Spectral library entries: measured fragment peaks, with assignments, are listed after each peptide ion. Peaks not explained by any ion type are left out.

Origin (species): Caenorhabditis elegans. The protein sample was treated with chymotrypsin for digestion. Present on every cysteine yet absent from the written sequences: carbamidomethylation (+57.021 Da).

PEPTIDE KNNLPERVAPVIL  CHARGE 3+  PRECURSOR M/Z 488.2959
132.102 509 y_1
169.134 95 internal PV-CO
197.129 73 internal PV
245.186 166 y_2
340.162 62 b_3-NH3
442.278 61 a_4
470.273 68 b_4
650.363 98 internal PERVAP
852.470 161 b_7
994.581 287 a_9
1005.550 153 b_9-NH3
1022.576 999 b_9
1091.635 188 a_10
1102.604 97 b_10-NH3
1119.630 618 b_10
1190.702 713 a_11
1201.672 72 b_11-NH3
1218.697 541 b_11
Conf.: 99%

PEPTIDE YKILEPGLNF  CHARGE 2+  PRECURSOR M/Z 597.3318
120.081 999 imm. F
136.076 181 imm. Y
155.082 294 internal PG
166.086 496 y_1
199.181 145 internal IL-CO
227.175 138 internal IL
243.134 124 internal LE
263.103 396 y_2-NH3
268.166 336 internal PGL
280.129 474 y_2
292.166 487 b_2
356.218 208 internal ILE
382.209 492 internal PGLN
387.239 235 b_3-H2O
405.250 416 b_3
484.314 178 internal KILE
518.334 229 b_4
530.261 221 y_5-NH3
547.288 851 y_5
647.377 397 b_5
783.440 121 b_7-H2O
801.452 394 b_7
914.534 216 b_8
Conf.: 99%

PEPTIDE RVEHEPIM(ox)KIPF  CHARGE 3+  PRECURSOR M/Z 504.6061
183.150 124 internal PI-CO
211.145 66 internal PI
263.140 999 y_2
276.138 245 internal M(ox)K
357.225 50 a_3
358.180 141 internal PIM(ox)
385.221 399 b_3
389.222 138 internal IM(ox)K
486.276 176 internal PIM(ox)K
494.285 297 a_4
502.307 40 internal IM(ox)KI
522.280 310 b_4
599.360 140 internal PIM(ox)KI
623.327 326 a_5
651.323 774 b_5
748.376 352 b_6
797.493 38 y_7-CH4SO
833.464 269 a_7
861.461 263 b_7
944.497 142 b_8-CH4SO
1008.496 195 b_8
1072.594 166 b_9-CH4SO
1136.591 83 b_9
1185.678 158 b_10-CH4SO
1231.664 51 b_10-H2O
Conf.: 99%